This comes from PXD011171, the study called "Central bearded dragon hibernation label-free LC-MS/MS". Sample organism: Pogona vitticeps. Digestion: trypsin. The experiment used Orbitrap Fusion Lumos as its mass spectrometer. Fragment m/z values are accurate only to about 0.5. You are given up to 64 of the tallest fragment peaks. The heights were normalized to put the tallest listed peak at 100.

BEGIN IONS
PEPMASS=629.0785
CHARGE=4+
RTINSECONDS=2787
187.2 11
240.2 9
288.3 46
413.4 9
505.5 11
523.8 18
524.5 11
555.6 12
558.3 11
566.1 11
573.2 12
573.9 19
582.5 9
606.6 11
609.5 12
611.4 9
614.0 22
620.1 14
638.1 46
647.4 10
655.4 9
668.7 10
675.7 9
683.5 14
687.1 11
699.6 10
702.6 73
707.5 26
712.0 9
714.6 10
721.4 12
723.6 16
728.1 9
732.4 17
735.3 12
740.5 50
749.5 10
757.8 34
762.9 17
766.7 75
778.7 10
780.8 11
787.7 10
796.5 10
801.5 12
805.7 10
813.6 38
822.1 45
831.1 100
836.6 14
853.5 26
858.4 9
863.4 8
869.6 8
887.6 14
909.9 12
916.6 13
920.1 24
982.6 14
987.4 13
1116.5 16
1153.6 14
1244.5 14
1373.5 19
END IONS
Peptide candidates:
1) LKAIEQGIEQEEVQNRSSADLR [very strong]
Monoisotopic mass: 2512.2881 Da
Error: -1.3 ppm
Explained intensity: 44%
Bonds covered: 8 of 21
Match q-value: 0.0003
Species: Pogona vitticeps
Observed mass: 2512.285 Da
Stretches of unproven order: L1-Q6, E12-V13, Q14-D20, L21-R22
Marked peaks: y2 (288.3), y9²⁺ (523.8), b11-H2O²⁺ or y16³⁺ (611.4), y11²⁺ (638.1), b6 (683.5), y12²⁺ (702.6), b7 (740.5), y13²⁺ (766.7), y14-H2O²⁺ (822.1), y14²⁺ (831.1), b8 (853.5), y15²⁺ (887.6), b9 (982.6)